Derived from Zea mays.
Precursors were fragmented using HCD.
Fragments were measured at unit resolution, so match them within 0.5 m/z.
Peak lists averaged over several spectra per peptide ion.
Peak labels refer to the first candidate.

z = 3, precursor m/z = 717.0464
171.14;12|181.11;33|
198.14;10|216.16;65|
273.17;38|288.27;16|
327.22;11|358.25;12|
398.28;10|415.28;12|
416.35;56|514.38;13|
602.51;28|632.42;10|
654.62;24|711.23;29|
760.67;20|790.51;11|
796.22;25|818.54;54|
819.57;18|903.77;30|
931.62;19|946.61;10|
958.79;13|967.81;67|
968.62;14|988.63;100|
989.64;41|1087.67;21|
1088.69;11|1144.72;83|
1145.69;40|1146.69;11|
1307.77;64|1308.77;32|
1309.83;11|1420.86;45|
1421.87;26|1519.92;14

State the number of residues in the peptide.
Residue count: 21.

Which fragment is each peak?
y3 +LRK at 416.35, y5 +AD at 602.51, y7 +TD at 818.54, y8 +L at 931.62, y9 +G at 988.63, y10 +V at 1087.67, y11 +G at 1144.72, y12 +Y at 1307.77, y12^2 at 654.62, y13 +L at 1420.86, y14 +V at 1519.92, y14^2 at 760.67, y15^2 +A at 796.22, y17^2 +SQ at 903.77, y19^2 +GA at 967.81, b2 +SQ at 216.16, b3 +G at 273.17, y3-H2O at 398.28, y4-NH3 at 514.38, y19-H2O^2 at 958.79, b2-H2O at 198.14, b4-NH3 at 327.22, y7 13C at 819.57, y9 13C at 989.64, y10 13C at 1088.69, y11 13C at 1145.69, y12 13C at 1308.77, y13 13C at 1421.87

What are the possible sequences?
SQGASQAVLYGVGLTDADLRK
Reliability: very strong, 99%